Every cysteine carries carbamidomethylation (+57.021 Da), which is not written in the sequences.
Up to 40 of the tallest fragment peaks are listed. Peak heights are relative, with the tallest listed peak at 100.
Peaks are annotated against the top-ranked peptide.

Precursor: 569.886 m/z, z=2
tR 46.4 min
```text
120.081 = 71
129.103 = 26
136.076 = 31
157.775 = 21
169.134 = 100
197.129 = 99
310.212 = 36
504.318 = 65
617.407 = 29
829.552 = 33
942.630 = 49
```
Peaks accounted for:
504.318  y4
617.407  y5
829.552  y7
942.630  y8
197.129  b2
310.212  b3
129.103  y1-H2O
169.134  a2
120.081  F immonium
Top hit: PVIIVLPLFK (prob. 0.85)
Chemical formula: C59H99N11O11
Calculated monoisotopic mass: 1137.7526 Da
Explained intensity: 91%
Cleavages seen: 4 of 9
Measured neutral mass: 1137.757 Da

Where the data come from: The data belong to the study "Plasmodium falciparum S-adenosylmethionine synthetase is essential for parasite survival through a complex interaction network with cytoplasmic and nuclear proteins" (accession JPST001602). Sample details: organism: Plasmodium falciparum; strain: NF54; extract: streptavidin pull-down of biotinylated proteins; method: nanoLC-MS/MS Orbitrap Exploris 480 DDA positive mode. Protease for the digest: trypsin. The experiment used HCD for fragmentation.